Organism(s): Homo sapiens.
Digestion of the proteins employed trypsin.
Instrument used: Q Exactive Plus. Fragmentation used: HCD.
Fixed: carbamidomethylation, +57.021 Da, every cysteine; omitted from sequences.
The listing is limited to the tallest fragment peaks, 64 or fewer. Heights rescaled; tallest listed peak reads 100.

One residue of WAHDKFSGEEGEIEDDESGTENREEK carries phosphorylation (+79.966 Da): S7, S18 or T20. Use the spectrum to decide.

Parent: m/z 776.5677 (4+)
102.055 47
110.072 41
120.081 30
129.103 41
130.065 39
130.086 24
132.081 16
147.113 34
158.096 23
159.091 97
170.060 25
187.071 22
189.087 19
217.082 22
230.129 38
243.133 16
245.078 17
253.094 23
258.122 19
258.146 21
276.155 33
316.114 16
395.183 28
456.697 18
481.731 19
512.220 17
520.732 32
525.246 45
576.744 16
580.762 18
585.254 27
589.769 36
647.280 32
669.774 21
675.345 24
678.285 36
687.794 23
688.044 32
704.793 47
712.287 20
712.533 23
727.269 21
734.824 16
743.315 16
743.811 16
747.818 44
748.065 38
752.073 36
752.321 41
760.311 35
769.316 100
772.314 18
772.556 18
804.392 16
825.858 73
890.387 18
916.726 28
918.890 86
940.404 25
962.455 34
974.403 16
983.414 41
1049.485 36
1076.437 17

The assignment to S7 agrees with y13++ at 769.316, y14++ at 825.858 and y16++ at 918.890, while the assignment to S18 does not. On the basis of y13++ at 769.316, y14++ at 825.858 and y16++ at 918.890, the site that fits is S7, not T20. Localized to S7: WAHDKFS[Phospho]GEEGEIEDDESGTENREEK.

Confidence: 0.99
Fragment matches: 102.055 [imm(E)] | 110.072 [imm(H)] | 120.081 [imm(F)] | 129.103 [y1-H2O] | 130.086 [y1-NH3] | 147.113 [y1] | 159.091 [imm(W)] | 187.071 [int(GE)] | 189.087 [b3-H2O++] | 217.082 [int(ES)] | 230.129 [a2] | 243.133 [int(EI)] | 245.078 [int(ED)] | 253.094 [int(HD)] | 258.122 [b2] | 258.146 [y2-H2O] | 276.155 [y2] | 316.114 [int(GEE)] | 395.183 [b3] | 481.731 [y8++] | 520.732 [b9-H3PO4++] | 525.246 [y9++] | 580.762 [y10-H2O++] | 585.254 [b10-H3PO4++] | 589.769 [y10++] | 647.280 [y11++] | 675.345 [y5] | 678.285 [b12-H3PO4++] | 704.793 [y12++] | 712.287 [y24++++] | 712.533 [y24++++ 13C] | 727.269 [b12++] | 734.824 [b13-H3PO4++] | 752.073 [p-H3PO4++++] | 752.321 [p-H3PO4++++ 13C] | 760.311 [y13-H2O++] | 769.316 [y13++] | 772.314 [p-NH3++++] | 804.392 [y6] | 825.858 [y14++] | 890.387 [y15++] | 918.890 [y16++] | 962.455 [y8] | 974.403 [y17-H2O++] | 983.414 [y17++] | 1049.485 [y9] | 1076.437 [y19++]